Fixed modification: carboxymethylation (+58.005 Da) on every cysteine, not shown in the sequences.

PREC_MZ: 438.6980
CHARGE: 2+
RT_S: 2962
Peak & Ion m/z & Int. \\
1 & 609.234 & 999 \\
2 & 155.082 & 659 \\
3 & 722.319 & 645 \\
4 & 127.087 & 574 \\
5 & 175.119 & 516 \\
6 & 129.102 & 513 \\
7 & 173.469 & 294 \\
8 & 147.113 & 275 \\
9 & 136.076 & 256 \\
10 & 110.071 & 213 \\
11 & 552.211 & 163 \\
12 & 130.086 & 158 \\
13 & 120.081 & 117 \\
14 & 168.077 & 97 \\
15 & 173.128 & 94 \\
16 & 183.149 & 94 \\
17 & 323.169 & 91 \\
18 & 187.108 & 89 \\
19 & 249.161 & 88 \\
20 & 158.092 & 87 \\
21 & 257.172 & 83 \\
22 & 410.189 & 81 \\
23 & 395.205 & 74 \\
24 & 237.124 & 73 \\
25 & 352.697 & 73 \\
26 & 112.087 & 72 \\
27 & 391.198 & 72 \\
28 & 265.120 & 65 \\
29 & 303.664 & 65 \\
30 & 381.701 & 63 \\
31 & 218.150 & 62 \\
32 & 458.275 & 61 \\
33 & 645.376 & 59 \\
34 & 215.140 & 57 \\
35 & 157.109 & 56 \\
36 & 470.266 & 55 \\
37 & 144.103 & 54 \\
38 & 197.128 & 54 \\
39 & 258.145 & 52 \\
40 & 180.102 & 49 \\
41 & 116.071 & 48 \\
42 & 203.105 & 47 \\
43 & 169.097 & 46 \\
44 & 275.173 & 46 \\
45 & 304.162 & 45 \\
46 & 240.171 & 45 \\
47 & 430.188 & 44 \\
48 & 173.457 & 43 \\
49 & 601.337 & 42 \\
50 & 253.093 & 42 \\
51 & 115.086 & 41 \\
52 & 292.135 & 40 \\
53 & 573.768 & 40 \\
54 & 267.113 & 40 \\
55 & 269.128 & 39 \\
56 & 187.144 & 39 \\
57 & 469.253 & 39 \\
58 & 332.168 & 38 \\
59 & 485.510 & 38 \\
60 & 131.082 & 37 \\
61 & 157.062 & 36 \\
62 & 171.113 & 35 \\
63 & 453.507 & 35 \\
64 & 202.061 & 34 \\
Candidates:
1. GPLGCSER [0.99]
Chemical formula: C34H57N11O14S
Precursor mass error: +0.8 ppm
Protein match: Cation-independent mannose-6-phosphate receptor (IGF2R, P11717)
Location: 2035-2042
Species: Homo sapiens
Measured neutral mass: 875.381 Da
Residues the ladder does not order: none
Fragment annotation: 175.12 [y1], 304.16 [y2], 391.20 [y3], 552.21 [y4], 609.23 [y5], 722.32 [y6], 410.19 [y7^2], 155.08 [b2], 157.11 [y1-18], 158.09 [y1-17], 127.09 [a2], 240.17 [a3], 430.19 [precursor-17^2], 171.11 [internal-LG], 112.09 [R-17 immonium]

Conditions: Derived from Homo sapiens. The sample: material: immortalized podocytes, streptavidin pulldown; treatment: BioID bait Rac1; genotype: wild type. Enzyme used for proteolysis: trypsin. Instrument = Orbitrap Fusion.